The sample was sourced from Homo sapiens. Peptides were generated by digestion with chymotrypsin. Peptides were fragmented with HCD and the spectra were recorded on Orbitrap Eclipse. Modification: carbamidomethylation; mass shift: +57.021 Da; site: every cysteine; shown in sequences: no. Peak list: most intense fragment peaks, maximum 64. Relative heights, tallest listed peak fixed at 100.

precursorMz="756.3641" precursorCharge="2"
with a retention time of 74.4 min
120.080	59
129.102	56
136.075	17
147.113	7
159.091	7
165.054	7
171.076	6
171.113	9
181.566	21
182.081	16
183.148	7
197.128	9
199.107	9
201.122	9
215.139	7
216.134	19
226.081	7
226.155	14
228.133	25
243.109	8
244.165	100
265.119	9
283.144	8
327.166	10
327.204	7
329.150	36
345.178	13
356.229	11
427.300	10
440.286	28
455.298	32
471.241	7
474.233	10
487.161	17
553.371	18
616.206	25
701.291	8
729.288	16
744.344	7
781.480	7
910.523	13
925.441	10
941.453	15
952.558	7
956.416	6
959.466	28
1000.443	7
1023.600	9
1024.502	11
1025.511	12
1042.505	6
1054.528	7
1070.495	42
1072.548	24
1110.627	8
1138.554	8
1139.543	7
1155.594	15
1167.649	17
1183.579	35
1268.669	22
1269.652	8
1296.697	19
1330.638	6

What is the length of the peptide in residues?
12 amino acid residues.

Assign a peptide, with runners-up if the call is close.
KVQVPNCDEIFY (confidence 99%)

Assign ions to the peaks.
  120.080 F immonium
  1070.495 b9
  329.150 y2
  1183.579 b10
  455.298 b4
  616.206 internal PNCDE
  136.075 Y immonium
  487.161 internal PNCD
  182.081 y1
  729.288 internal PNCDEI
  941.453 b8
  356.229 b3
  427.300 a4
  327.204 internal VQV
  1330.638 b11
  1042.505 a9

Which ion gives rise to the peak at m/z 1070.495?
m/z 1070.495 = b9; the first 9 residues (KVQVPNCDE), charge 1+.